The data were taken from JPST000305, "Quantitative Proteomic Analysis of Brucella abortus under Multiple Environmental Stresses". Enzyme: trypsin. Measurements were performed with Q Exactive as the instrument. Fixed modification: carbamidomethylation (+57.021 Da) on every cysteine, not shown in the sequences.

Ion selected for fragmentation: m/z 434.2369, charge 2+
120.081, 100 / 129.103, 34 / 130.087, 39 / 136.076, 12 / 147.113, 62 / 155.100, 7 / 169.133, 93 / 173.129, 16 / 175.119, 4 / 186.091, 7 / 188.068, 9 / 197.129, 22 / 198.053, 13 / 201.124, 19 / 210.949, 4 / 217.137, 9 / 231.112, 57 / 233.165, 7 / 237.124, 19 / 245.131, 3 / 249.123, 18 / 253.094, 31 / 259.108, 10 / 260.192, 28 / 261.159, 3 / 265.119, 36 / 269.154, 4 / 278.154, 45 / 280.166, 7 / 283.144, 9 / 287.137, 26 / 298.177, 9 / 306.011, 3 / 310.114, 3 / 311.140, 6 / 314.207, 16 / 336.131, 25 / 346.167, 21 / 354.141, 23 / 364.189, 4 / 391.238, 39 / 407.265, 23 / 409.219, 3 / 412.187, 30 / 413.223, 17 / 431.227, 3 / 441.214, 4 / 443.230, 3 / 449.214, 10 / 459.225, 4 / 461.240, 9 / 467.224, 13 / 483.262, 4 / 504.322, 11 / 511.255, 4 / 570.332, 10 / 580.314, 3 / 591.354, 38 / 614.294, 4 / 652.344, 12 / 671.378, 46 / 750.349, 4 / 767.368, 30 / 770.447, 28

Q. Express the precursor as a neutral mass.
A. 866.459 Da, obtained as 2 × (m/z − 1.00728).

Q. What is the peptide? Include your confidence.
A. EFSLLMK
ID confidence: 0.99
Competing matches: -

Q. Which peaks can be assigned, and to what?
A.
- y1, 147.11
- y2, 278.15
- y3, 391.24
- y4, 504.32
- y5, 591.35
- y1-H2O, 129.10
- y1-NH3, 130.09
- b2-H2O, 259.11
- b4-H2O, 459.23
- a2, 249.12
- int SLL, 314.21
- imm F, 120.08